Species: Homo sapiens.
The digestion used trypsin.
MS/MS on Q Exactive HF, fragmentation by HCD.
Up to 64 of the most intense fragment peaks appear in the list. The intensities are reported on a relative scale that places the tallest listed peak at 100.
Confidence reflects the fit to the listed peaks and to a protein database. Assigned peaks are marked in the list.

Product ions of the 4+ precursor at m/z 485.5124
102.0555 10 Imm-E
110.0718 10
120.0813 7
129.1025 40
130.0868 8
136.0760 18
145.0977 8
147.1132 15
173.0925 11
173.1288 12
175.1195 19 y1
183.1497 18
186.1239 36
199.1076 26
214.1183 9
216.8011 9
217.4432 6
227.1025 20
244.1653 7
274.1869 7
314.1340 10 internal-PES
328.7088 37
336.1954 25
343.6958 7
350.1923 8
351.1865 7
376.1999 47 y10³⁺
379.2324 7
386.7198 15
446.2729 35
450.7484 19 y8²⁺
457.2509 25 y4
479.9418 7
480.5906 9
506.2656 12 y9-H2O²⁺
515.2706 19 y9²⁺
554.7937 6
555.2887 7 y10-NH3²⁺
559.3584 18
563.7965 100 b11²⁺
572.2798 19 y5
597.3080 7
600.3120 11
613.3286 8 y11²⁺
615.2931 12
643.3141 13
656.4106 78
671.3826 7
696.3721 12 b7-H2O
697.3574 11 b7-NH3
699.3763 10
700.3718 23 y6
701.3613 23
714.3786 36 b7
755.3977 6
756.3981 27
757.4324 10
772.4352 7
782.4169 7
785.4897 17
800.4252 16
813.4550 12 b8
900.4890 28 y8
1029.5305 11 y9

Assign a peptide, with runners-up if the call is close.
VKDQGSVVPESLKDQGPR
Probability: 99%

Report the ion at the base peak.
The peak at m/z 563.7965 belongs to b11²⁺, i.e. the first 11 residues (VKDQGSVVPES), charge 2+.

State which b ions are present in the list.
b7, b8 and b11.